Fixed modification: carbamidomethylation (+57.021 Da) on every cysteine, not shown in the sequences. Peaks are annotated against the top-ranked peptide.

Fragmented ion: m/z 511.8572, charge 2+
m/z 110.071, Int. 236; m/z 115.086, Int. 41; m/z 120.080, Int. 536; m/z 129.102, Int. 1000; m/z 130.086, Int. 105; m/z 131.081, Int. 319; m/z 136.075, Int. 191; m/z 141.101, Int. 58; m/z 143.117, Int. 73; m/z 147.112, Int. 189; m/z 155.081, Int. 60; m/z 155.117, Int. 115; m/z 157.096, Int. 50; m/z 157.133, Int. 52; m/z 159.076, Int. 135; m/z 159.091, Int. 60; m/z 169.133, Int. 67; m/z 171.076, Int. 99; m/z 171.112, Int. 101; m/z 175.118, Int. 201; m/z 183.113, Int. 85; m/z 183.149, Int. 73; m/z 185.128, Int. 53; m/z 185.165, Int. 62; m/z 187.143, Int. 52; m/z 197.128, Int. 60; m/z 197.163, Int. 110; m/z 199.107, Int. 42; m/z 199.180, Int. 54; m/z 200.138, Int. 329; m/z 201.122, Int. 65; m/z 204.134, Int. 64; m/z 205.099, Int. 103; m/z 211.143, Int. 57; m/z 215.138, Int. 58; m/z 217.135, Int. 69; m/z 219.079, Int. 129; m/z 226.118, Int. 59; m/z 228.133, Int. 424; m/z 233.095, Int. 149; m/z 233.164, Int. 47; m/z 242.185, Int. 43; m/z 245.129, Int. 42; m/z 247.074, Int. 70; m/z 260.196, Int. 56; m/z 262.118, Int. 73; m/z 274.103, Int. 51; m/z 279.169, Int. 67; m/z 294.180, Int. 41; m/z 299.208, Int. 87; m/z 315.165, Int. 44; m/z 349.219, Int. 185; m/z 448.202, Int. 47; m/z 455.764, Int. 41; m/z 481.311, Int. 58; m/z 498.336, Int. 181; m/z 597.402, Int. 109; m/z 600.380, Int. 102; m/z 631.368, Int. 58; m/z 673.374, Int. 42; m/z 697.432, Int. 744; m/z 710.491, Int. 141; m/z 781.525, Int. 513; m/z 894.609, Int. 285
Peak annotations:
m/z 175.118: y1
m/z 498.336: y4
m/z 597.402: y5
m/z 299.208: y5(2+)
m/z 710.491: y6
m/z 781.525: y7
m/z 894.609: y8
m/z 242.185: b2
m/z 481.311: y4-17
Match: KLALVPILR
P(correct): 0.99
Modifications: none; Molecular formula: C49H91N13O10; Error: -1.3 ppm; Intensity explained: 18%; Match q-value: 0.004; Observed mass: 1021.700 Da; Order not shown by the fragments: P6-L8

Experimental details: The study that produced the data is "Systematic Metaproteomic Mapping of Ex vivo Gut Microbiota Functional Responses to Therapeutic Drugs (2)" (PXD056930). Recorded for this sample: organism: human gut metagenome; material: feces (ex vivo cultured gut microbiota). Digested with trypsin. Recorded with HCD fragmentation (instrument: Orbitrap Exploris 480).